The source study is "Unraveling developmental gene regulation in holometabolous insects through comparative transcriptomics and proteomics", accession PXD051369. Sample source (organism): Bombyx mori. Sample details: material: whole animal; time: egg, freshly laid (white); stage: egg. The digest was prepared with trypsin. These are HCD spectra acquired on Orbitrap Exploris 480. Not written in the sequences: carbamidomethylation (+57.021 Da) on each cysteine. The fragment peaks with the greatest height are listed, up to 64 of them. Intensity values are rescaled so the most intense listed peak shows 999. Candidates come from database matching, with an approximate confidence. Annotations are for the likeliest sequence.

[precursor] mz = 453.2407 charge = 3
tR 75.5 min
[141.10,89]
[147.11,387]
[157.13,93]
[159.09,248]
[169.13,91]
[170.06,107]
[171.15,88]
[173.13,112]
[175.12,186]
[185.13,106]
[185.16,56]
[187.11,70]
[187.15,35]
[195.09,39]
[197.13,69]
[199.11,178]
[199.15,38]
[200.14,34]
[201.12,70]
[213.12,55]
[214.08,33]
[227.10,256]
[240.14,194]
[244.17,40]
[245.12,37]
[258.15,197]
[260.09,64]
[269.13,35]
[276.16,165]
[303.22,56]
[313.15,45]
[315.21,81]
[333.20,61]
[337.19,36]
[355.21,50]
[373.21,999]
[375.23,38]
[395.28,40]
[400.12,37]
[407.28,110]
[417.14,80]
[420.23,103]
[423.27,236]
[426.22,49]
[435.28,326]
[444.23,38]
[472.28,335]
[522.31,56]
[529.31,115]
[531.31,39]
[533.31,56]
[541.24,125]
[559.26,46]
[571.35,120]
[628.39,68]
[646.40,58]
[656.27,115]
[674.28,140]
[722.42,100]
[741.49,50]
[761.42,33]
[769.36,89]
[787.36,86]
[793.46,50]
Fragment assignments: {"147.11": "y1+", "159.09": "imm. W", "169.13": "internal VP-CO", "171.15": "internal VV-CO", "187.11": "y3++", "197.13": "internal VP", "199.11": "internal PE-CO", "199.15": "internal VV", "227.10": "internal PE", "240.14": "b2-H2O+", "258.15": "b2+", "276.16": "y2+", "373.21": "y3+", "417.14": "internal WN[Deamidated]D", "426.22": "b3-H2O+", "444.23": "b3+", "472.28": "y4+", "541.24": "b4-H2O+", "559.26": "b4+", "571.35": "y5+", "656.27": "b5-H2O+", "674.28": "b5+", "769.36": "b6-H2O+", "787.36": "b6+"}
Best hit: EKWN[Deamidated]DLVVPEK
Assignment confidence: high
Runners-up: none close
Error: +5.7 ppm
Share of listed intensity explained: 58%
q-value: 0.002
Order not shown by the fragments: E1-K2